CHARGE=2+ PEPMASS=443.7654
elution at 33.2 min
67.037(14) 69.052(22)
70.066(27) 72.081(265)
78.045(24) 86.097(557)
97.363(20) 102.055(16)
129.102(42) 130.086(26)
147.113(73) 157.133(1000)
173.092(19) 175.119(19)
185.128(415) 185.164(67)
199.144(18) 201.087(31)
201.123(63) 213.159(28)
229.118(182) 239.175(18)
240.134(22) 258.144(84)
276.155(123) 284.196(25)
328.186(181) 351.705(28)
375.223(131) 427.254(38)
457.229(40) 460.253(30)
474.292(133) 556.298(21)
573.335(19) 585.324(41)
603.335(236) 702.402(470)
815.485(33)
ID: ALVEVVEK (very high)
Elemental formula: C40H71N9O13; Calculated mass: 885.5171 Da; Explained intensity: 94%; Bond coverage: 7 of 7; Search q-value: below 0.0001; Protein: 3-hydroxyacyl-CoA dehydrogenase (Pden_2552, A1B545); Precursor neutral mass: 885.516 Da
Peak labels: 72.08 (immonium V), 86.10 (immonium L/I), 102.06 (immonium E), 129.10 (y1-H2O), 130.09 (y1-NH3), 147.11 (y1), 157.13 (a2), 185.13 (b2), 185.16 (int. LV-CO), 199.14 (int. VV), 201.12 (int. VE-CO), 213.16 (int. LV), 229.12 (int. VE), 258.14 (y2-H2O), 276.16 (y2), 284.20 (b3), 328.19 (int. VEV), 351.71 (y6 2+), 375.22 (y3), 427.25 (int. VEVV), 457.23 (int. EVVE), 474.29 (y4), 585.32 (y5-H2O), 603.34 (y5), 702.40 (y6), 815.49 (y7)

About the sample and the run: Source species: Paracoccus denitrificans SD1. Recorded for this sample: material: cells. The protein sample was treated with trypsin for digestion. Which instrument and fragmentation? Orbitrap Exploris 480 and HCD.